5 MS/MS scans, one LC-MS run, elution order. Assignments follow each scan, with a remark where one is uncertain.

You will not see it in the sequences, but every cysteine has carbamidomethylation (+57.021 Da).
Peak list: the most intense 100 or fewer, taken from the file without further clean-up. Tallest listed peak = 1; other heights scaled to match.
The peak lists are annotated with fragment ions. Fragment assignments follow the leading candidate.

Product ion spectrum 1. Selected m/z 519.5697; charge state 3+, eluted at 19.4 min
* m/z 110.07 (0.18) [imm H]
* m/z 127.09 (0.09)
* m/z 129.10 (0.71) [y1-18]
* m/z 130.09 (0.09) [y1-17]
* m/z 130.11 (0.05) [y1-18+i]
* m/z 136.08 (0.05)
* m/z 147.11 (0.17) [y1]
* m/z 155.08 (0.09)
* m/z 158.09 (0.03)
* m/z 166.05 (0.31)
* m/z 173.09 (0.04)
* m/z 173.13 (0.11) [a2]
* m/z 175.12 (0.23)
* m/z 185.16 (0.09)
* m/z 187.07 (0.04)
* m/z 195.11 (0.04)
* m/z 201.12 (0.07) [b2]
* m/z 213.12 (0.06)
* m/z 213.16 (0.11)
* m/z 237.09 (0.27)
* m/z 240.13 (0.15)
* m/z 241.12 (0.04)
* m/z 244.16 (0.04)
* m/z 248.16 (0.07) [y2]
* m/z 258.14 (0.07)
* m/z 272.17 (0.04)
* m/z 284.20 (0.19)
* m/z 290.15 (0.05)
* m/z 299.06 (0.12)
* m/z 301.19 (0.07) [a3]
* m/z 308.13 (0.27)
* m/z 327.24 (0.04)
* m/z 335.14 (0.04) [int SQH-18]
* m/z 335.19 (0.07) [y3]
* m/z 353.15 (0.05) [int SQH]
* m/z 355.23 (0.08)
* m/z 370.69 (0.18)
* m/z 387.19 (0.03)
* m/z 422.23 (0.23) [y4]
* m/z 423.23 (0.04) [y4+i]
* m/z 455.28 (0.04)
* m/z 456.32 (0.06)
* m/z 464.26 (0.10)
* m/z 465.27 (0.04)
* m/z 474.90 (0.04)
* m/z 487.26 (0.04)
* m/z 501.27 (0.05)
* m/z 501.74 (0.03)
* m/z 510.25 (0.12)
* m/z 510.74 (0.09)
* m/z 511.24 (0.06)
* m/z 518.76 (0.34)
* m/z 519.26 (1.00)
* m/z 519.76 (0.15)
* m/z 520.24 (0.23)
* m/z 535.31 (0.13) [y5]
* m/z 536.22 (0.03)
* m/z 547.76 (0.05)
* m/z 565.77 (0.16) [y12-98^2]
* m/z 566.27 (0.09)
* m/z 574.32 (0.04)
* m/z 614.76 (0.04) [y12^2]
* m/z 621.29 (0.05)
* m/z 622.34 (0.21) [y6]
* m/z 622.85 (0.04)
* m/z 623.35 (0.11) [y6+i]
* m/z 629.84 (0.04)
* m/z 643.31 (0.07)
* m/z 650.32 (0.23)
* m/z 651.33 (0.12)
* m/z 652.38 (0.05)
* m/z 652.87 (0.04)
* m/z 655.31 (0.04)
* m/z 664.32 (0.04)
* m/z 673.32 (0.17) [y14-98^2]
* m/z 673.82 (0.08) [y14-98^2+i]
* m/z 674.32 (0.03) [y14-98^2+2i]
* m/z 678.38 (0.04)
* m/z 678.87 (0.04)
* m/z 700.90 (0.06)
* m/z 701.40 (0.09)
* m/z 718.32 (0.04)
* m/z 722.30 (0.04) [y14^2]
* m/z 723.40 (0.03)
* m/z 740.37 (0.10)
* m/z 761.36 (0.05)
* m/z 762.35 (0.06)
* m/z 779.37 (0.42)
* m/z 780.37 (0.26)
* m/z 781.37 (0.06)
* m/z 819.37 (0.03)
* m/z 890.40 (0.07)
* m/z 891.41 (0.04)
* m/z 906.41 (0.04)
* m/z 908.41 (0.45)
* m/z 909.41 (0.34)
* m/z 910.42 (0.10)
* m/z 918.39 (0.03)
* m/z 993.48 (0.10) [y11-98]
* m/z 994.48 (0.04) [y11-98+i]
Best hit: ISQHGGS(+79.97)STSLSSTK, low or ISQHGGSS(+79.97)TSLSSTK, very low or ISQHGGSST(+79.97)SLSSTK, very low
Localization is not certain.
Source protein: Serine/threonine-protein kinase DCLK1 (Dclk1, Q9JLM8) | Location: 346-360

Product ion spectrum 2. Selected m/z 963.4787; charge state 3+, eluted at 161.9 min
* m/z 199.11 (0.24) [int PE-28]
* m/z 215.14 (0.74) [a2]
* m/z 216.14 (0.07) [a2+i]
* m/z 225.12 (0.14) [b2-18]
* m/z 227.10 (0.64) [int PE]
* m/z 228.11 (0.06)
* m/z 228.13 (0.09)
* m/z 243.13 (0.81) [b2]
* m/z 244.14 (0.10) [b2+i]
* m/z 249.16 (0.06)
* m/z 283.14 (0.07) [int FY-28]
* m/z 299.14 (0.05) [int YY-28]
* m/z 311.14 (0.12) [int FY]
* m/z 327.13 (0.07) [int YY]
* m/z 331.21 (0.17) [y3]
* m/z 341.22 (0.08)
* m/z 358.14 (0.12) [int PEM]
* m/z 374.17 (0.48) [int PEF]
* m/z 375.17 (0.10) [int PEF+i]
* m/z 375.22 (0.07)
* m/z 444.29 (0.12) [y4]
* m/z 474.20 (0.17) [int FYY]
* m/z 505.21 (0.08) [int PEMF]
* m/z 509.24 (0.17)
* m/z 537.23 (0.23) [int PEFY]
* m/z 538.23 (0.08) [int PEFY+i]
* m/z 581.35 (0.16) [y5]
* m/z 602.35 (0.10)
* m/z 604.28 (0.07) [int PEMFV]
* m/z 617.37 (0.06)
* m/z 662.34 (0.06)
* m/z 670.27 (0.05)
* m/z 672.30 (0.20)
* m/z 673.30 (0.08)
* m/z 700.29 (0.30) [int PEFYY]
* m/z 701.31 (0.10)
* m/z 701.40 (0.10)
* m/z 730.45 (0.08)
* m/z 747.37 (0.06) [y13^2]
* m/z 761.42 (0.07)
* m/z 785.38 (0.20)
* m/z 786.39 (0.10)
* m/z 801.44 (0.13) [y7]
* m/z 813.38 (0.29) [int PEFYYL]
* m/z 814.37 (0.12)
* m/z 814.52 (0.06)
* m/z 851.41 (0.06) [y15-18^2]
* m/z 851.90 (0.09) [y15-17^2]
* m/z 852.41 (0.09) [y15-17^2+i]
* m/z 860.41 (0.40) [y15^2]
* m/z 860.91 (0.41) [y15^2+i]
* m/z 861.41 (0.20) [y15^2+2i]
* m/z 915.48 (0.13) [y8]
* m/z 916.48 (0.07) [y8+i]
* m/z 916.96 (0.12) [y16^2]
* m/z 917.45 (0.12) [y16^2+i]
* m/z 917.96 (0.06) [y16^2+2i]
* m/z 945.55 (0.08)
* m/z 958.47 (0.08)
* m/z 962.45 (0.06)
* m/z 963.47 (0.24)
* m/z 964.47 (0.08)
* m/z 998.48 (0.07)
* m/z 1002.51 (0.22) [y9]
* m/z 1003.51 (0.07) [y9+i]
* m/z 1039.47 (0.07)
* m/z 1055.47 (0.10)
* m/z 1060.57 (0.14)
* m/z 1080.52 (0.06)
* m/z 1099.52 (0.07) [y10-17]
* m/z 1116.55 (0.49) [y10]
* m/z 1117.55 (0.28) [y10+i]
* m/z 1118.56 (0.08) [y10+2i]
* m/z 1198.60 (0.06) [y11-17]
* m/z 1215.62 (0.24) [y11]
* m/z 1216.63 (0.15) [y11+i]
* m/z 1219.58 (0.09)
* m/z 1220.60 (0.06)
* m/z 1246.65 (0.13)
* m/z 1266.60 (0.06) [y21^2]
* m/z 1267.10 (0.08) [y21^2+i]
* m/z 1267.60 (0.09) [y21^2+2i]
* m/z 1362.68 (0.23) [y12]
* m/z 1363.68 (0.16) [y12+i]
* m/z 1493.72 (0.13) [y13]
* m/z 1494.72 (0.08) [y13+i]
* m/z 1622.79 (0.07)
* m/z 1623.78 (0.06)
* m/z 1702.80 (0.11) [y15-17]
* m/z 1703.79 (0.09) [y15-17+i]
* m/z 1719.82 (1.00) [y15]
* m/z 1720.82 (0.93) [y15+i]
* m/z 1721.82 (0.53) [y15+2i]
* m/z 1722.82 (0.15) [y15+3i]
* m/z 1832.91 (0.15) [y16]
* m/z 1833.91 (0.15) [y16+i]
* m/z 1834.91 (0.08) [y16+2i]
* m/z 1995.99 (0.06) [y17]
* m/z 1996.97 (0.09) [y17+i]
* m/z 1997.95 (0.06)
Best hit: ELIPEFYYLPEMFVNSNGYHLGVR with an M+1 precursor, high
PTMs: none | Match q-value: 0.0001 | Source protein: Neurobeachin (Nbea, Q9EPN1) | Location: 2423-2446

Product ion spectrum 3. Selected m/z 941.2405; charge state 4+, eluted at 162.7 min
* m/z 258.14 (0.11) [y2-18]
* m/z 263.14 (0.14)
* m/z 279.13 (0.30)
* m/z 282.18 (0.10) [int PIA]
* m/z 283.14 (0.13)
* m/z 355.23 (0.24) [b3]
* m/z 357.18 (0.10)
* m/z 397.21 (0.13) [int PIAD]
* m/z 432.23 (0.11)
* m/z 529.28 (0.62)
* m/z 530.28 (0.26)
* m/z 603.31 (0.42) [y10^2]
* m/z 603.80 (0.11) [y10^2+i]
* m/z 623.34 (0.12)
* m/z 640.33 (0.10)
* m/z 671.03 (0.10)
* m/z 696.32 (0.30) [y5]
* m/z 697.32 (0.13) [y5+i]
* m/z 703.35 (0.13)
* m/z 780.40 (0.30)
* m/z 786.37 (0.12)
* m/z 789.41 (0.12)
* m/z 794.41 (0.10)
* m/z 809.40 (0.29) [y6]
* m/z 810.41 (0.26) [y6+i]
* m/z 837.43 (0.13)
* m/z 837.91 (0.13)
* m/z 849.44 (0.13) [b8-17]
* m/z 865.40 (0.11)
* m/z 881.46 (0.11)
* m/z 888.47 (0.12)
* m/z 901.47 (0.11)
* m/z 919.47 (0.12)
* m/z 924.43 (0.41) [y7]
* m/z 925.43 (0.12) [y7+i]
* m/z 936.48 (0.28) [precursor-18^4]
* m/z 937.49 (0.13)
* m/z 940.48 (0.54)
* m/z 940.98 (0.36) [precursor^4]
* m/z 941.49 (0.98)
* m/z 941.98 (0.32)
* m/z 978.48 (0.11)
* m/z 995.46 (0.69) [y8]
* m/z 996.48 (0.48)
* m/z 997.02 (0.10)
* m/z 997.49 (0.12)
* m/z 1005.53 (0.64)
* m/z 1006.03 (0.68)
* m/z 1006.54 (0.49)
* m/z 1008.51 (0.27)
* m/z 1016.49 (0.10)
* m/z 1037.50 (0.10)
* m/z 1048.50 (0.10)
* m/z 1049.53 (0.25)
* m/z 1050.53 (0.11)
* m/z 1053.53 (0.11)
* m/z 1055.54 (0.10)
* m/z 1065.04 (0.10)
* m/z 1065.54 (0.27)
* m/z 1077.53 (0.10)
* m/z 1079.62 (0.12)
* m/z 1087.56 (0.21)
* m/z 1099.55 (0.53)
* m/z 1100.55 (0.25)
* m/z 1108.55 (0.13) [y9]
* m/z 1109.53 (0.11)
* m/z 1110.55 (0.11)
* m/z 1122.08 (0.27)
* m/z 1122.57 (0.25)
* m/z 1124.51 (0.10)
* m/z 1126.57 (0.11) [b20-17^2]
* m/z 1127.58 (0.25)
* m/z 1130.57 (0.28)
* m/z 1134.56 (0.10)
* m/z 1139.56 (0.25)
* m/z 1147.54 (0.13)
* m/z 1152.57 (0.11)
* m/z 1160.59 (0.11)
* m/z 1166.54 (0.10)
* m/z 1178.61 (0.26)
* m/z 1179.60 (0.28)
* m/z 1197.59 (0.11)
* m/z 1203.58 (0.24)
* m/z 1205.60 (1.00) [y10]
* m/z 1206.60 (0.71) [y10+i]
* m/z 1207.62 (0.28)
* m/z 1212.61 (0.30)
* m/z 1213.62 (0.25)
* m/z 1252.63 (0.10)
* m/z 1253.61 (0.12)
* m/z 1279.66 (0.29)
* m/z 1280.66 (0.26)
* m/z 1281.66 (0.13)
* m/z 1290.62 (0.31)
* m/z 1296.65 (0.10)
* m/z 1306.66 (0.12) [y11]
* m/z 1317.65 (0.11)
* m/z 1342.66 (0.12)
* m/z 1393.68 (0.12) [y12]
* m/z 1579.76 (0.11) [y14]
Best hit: LQLNPTQAFFLLVNQHSMVSVSTPIADIYEQEK with an M+1 precursor, fairly high
PTMs: none | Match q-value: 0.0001 | Source protein: Microtubule-associated protein 1 light chain 3 alpha (Map1lc3a, Q91VR7) | Location: 71-103

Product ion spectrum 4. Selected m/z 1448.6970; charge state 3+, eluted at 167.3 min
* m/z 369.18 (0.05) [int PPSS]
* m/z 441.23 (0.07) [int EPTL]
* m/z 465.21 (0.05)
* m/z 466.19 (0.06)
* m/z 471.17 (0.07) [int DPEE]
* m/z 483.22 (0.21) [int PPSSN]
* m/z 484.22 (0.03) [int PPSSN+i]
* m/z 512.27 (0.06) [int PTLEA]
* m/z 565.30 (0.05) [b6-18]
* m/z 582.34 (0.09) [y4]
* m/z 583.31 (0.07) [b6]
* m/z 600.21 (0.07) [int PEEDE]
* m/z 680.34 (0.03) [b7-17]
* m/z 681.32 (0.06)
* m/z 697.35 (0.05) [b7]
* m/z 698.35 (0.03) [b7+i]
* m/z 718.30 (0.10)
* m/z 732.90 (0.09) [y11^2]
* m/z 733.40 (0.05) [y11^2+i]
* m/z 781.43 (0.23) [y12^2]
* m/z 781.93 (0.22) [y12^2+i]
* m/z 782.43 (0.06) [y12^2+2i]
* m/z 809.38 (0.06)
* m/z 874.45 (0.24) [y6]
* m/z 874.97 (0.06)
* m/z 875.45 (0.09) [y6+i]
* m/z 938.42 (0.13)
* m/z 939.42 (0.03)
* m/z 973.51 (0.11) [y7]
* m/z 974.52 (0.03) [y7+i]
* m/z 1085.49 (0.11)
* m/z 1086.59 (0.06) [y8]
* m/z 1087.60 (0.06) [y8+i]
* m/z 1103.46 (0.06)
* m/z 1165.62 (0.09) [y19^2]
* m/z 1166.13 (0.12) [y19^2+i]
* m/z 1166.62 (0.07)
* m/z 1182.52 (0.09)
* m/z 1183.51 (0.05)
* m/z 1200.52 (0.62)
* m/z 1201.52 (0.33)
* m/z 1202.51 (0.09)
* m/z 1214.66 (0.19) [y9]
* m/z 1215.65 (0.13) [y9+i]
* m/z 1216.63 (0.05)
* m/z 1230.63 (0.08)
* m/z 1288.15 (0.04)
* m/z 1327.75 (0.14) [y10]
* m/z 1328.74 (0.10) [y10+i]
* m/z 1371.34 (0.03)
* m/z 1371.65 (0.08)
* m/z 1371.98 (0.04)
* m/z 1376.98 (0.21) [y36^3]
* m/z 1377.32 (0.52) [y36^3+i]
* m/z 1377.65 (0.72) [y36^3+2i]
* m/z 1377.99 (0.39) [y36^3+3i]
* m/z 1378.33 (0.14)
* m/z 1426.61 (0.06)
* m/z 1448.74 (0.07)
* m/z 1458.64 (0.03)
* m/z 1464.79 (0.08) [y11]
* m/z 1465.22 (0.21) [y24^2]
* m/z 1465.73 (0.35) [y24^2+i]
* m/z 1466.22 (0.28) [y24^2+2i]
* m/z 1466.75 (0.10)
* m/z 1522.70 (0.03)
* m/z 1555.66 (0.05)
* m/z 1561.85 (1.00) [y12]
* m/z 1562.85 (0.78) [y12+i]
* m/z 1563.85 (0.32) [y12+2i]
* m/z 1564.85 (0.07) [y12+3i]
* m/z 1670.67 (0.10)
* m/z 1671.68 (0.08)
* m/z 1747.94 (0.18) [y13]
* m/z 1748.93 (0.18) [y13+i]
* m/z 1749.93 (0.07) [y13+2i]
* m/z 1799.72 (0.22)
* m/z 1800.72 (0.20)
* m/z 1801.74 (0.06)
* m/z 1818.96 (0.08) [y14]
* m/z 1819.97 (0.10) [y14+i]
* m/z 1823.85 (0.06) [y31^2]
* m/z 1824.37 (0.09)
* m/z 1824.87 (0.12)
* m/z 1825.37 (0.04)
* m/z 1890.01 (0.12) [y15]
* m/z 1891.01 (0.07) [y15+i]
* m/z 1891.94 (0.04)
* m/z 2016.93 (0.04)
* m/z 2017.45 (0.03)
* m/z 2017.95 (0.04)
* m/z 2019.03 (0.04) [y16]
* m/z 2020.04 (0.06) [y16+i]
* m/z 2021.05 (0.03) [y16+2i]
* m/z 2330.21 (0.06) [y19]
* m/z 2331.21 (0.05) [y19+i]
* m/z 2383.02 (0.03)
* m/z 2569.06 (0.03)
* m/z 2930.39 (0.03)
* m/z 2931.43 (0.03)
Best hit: TLPPSSNPTGAEFDPEEDEPTLEAAWPHLQLVYEFFLR with an M+1 precursor, high
PTMs: none | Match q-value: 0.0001

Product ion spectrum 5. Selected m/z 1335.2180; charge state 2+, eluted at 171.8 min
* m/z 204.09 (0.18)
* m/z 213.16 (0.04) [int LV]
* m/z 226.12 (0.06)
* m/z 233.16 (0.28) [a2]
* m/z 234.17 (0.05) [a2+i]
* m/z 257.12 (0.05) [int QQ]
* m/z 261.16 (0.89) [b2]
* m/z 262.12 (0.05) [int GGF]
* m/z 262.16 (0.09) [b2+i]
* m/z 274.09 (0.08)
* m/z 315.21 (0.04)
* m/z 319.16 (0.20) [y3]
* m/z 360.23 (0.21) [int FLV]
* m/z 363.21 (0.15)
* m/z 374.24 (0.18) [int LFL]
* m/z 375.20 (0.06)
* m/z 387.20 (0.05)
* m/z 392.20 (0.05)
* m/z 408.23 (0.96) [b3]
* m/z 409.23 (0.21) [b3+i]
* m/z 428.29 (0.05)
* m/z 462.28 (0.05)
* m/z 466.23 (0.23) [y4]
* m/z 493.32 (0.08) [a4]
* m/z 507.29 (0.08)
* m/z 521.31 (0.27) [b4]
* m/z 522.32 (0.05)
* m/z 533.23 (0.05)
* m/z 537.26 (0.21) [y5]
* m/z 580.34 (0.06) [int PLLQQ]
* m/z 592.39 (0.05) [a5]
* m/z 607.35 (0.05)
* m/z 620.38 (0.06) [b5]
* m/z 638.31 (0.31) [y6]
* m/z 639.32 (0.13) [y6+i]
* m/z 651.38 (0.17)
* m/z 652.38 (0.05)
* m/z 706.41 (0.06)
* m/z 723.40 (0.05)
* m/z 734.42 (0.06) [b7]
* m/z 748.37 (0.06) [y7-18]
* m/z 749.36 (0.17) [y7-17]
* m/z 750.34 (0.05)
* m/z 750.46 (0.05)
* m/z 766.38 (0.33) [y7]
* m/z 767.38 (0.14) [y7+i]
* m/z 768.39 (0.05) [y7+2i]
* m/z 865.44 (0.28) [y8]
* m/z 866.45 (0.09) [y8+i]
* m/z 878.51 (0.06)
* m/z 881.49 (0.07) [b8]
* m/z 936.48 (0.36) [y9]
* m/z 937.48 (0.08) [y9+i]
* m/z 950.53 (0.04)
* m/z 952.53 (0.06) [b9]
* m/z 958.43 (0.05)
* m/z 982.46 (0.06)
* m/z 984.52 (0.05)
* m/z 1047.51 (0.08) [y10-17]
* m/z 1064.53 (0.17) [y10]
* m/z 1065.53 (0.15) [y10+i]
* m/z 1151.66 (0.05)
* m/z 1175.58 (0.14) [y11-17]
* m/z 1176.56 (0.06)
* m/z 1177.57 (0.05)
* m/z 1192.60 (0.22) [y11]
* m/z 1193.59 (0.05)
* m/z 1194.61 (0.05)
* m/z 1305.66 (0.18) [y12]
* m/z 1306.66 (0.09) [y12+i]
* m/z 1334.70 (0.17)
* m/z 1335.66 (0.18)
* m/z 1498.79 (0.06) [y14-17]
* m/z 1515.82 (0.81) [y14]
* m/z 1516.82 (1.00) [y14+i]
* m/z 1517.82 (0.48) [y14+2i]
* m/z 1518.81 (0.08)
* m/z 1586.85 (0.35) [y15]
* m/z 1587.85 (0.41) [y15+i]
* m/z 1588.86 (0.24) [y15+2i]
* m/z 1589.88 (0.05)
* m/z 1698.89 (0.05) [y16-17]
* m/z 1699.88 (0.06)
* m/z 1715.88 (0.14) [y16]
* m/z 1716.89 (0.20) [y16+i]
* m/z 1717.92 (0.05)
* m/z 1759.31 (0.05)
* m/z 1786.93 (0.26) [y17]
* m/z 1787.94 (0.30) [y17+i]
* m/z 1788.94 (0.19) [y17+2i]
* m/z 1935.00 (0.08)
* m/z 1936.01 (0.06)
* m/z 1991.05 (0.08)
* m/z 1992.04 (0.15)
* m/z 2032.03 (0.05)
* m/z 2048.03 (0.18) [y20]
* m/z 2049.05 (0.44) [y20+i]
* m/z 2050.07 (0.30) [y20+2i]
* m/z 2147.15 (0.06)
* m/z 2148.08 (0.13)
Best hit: FLFLVGGFAEAPLLQQAVQTAFGDK with an M+2 precursor, high
PTMs: none | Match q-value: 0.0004 | Source protein: Heat shock 70 kDa protein 12A (Hspa12a, Q8K0U4) | Location: 477-501

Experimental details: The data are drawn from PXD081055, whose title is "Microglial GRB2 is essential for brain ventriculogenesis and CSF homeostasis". Sample species: Mus musculus. Experimental condition: material: whole brain; genotype: wild type (Grb2 fl/fl control). Protease: trypsin. Acquisition details: instrument Q Exactive Plus, fragmentation HCD.